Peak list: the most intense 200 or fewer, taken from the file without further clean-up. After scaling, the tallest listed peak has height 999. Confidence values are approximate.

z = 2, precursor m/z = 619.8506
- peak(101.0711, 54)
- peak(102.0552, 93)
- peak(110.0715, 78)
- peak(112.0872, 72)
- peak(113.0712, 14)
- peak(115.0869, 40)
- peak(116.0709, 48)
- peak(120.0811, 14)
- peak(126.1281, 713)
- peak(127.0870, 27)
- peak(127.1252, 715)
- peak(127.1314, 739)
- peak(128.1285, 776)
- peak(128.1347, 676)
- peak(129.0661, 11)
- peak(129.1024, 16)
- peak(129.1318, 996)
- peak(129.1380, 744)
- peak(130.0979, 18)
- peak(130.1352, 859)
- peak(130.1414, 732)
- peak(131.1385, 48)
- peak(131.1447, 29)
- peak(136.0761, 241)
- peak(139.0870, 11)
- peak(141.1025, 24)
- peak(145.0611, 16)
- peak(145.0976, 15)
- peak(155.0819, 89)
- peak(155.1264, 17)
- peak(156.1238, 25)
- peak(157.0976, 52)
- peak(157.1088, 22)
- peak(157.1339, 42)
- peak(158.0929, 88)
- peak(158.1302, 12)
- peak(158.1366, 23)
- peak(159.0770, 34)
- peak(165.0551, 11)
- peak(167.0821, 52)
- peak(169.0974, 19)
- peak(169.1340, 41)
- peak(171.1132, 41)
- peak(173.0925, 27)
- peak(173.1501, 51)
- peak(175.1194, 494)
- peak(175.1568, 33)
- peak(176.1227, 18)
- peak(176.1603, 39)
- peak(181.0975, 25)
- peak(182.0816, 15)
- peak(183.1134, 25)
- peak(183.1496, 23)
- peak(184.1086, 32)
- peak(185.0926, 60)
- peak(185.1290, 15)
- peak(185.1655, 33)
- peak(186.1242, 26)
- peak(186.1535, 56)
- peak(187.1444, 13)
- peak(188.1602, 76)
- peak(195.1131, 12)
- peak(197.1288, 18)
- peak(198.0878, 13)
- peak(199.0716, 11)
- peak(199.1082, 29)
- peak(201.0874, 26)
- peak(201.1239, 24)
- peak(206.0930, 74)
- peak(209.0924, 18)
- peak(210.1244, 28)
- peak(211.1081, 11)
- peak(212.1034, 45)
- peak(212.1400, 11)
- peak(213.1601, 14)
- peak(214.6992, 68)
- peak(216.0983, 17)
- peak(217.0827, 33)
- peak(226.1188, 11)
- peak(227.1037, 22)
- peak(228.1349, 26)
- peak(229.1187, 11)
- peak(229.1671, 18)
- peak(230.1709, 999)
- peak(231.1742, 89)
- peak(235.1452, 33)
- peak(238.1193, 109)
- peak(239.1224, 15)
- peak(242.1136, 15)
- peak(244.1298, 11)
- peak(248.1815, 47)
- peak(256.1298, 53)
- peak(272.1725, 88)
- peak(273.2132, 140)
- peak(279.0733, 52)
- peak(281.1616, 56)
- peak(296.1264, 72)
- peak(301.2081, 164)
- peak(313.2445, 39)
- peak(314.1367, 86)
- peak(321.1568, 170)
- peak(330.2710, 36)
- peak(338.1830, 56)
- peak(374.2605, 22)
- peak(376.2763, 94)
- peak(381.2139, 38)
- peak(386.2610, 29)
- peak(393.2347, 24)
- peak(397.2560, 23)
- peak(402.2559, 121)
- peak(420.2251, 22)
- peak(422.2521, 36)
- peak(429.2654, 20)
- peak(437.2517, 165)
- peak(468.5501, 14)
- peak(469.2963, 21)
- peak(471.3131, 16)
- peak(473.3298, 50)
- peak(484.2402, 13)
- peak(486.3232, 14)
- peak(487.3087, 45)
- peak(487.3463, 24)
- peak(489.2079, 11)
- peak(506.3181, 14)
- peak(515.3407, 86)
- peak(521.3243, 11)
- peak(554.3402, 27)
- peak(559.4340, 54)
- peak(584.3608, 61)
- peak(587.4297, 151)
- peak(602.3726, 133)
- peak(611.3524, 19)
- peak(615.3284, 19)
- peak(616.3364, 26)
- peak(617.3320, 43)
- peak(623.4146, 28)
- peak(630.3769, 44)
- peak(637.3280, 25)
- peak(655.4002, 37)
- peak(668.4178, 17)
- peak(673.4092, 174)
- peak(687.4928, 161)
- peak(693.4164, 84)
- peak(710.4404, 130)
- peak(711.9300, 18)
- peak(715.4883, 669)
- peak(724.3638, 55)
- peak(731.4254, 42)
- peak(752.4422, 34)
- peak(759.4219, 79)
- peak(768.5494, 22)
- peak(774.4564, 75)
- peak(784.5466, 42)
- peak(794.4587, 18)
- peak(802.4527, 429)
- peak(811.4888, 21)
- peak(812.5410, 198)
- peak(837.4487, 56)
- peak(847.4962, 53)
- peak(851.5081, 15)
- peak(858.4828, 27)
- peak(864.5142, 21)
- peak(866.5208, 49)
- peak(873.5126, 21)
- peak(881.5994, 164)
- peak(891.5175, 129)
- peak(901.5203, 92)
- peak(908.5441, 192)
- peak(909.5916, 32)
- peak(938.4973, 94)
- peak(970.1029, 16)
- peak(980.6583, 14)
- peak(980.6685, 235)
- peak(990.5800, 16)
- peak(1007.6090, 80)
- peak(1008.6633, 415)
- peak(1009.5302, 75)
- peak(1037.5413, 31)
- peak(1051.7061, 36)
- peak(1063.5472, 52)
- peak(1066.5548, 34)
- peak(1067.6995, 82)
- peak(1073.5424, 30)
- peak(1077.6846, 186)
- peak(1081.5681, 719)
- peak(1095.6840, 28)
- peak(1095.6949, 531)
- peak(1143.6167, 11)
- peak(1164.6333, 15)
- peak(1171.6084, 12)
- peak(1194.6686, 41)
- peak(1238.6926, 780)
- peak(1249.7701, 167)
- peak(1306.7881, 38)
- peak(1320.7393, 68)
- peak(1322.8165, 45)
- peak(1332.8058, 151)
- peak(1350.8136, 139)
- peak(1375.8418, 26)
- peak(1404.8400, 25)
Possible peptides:
  (tmt)-ATLSAEVYR [high, 99%]
Modifications: a TMT 6/10/11-plex tag on the N-terminus
Elemental formula: C52[13C]4H92N13[15N]O17
Mass error: -0.2 ppm
Matched intensity: 57%
Cleavages seen: 8 of 8
Source protein: Nucleolar protein 11 (NOL11, Q9H8H0)
Residues: 103-111
Taxon: Homo sapiens
Precursor neutral mass: 1237.687 Da
Residues whose order the peaks leave open: none
Peak assignments:
102.0552	imm E
112.0872	imm R-NH3
126.1281	tag reporter
127.1252	tag reporter
127.1314	tag reporter
128.1285	tag reporter
128.1347	tag reporter
129.1318	tag reporter
129.1380	tag reporter
130.1352	tag reporter
130.1414	tag reporter
131.1385	tag reporter
131.1447	tag reporter
136.0761	imm Y
157.1088	y1-H2O
158.0929	y1-NH3
175.1194	y1
176.1227	y1 iso1
230.1709	intact tag
231.1742	intact tag iso1
273.2132	a1
301.2081	b1
321.1568	y2-NH3
338.1830	y2
374.2605	a2
402.2559	b2
420.2251	y3-NH3
437.2517	y3
487.3463	a3
515.3407	b3
584.3608	b4-H2O
602.3726	b4
637.3280	y5
655.4002	b5-H2O
673.4092	b5
724.3638	y6
774.4564	a6
802.4527	b6
837.4487	y7
901.5203	b7
938.4973	y8
1238.6926	p

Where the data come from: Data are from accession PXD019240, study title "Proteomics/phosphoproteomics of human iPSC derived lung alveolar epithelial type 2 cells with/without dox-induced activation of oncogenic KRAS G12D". Sampled organism(s): Homo sapiens. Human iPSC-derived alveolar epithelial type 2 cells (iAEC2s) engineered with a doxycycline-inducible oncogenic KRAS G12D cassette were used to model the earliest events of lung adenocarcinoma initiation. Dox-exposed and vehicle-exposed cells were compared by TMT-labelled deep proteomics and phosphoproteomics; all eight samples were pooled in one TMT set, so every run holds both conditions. The sample: strain: iPSC line with NKX2-1 GFP and SFTPC tdTomato reporters; material: iPSC-derived alveolar epithelial type 2 cells; genotype: doxycycline-inducible KRAS G12D in AAVS1; extract: whole proteome; tmt mix: doxycycline vs vehicle. Enzymatic digestion was performed using trypsin. Spectra were acquired on Q Exactive HF-X. Fragments with a clear isotope pattern were recalculated as singly charged ions.